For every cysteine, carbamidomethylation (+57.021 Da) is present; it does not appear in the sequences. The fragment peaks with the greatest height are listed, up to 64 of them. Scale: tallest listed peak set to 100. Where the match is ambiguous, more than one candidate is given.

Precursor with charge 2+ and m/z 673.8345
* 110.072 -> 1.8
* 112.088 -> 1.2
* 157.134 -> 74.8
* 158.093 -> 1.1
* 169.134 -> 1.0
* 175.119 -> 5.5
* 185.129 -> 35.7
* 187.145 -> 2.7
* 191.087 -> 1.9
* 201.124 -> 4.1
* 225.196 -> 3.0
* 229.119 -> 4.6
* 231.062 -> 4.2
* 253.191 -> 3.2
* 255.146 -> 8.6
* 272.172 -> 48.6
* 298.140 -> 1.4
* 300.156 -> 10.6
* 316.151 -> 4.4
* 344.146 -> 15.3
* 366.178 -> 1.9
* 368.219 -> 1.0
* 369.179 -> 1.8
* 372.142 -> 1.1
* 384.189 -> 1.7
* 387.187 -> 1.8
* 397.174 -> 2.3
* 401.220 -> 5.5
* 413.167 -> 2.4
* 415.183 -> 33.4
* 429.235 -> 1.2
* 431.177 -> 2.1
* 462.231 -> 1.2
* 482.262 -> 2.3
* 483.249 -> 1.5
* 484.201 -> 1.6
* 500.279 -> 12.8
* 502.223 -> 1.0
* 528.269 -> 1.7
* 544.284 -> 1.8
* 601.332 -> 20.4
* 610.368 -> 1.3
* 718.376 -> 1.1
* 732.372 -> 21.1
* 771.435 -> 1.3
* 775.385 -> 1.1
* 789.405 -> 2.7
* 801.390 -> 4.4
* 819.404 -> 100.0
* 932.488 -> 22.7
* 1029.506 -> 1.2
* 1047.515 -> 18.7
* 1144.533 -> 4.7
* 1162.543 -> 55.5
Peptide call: AIDDISMTVEPR
Estimated confidence: 99%
Mods: none; Molecular formula: C56H95N15O21S; Share of listed intensity explained: 93%; Bond coverage: 10 of 11; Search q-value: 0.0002; Source protein: Phosphate import ATP-binding protein PstB (pstB, A0ABY3Z2T0); Protein's organism: Streptomyces rimosus; Neutral mass: 1345.654 Da
Fragment assignments:
112.088 Imm-R-NH3
157.134 a2
158.093 y1-NH3
175.119 y1
185.129 b2
201.124 internal IS
229.119 internal ID
231.062 internal DD
255.146 y2-NH3
272.172 y2
298.140 internal DIS-H2O
300.156 b3
316.151 internal DIS
344.146 internal IDD
384.189 y3-NH3
387.187 a4
397.174 b4-H2O
401.220 y3
415.183 b4
431.177 internal DDIS
500.279 y4
528.269 b5
601.332 y5
732.372 y6
801.390 y7-H2O
819.404 y7
932.488 y8
1029.506 y9-H2O
1047.515 y9
1144.533 y10-H2O
1162.543 y10

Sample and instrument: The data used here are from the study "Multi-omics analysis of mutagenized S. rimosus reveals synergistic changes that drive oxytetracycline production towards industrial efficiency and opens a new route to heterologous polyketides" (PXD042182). Taxon: Streptomyces rimosus subsp. rimosus. Experimental condition: material: cells. The protein sample was treated with trypsin for digestion. Run on Q Exactive HF. The software merged each recognised isotope cluster into one peak at charge 1.